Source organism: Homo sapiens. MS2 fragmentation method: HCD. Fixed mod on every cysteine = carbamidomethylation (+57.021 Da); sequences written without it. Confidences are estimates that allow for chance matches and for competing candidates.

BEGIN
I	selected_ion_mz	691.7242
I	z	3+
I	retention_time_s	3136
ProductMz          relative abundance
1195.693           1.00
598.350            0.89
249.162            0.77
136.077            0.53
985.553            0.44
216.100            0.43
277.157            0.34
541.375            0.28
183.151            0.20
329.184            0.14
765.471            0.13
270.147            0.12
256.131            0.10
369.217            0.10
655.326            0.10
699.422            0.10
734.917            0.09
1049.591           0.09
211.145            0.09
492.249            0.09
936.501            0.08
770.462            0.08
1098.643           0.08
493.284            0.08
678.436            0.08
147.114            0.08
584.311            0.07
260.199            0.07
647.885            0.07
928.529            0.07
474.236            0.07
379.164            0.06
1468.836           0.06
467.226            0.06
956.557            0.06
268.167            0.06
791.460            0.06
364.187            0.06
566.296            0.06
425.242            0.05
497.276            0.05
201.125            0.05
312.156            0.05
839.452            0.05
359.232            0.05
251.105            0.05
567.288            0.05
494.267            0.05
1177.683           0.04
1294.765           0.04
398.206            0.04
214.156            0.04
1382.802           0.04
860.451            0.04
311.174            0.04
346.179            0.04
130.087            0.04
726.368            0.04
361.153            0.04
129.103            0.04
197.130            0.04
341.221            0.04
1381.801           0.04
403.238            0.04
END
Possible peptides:
1. LYSQISSVPIGYSHPALLK [99%]
Elemental formula: C97H153N23O27 | Precursor error: +9.7 ppm | Share of listed intensity explained: 83% | Measured neutral mass: 2072.151 Da | Order taken from the database: L1-Y2, P15-L17
Ions assigned:
ion	m/z
y(11)	1195.693
y(11) 2+	598.350
a(2)	249.162
immonium Y	136.077
y(9)	985.553
internal SQ	216.100
b(2)	277.157
y(5)	541.375
internal PI-CO	183.151
internal SQI	329.184
y(7)	765.471
internal PIGYSH	655.326
y(14) 2+	734.917
internal PI	211.145
b(4)	492.249
y(10)	1098.643
y(9) 2+	493.284
y(6)	678.436
y(1)	147.114
y(2)	260.199
y(12) 2+	647.885
y(8)	928.529
b(4)-H2O	474.236
internal YSQ	379.164
y(14)	1468.836
internal PIG	268.167
y(15) 2+	791.460
b(3)	364.187
internal IS	201.125
internal YS	251.105
y(11)-H2O	1177.683
y(12)	1294.765
y(13) iso1	1382.802
b(8)-H2O	860.451
internal SQI-H2O	311.174
b(3)-H2O	346.179
y(1)-NH3	130.087
internal YSQ-H2O	361.153
y(1)-H2O	129.103
internal VP	197.130
y(13)	1381.801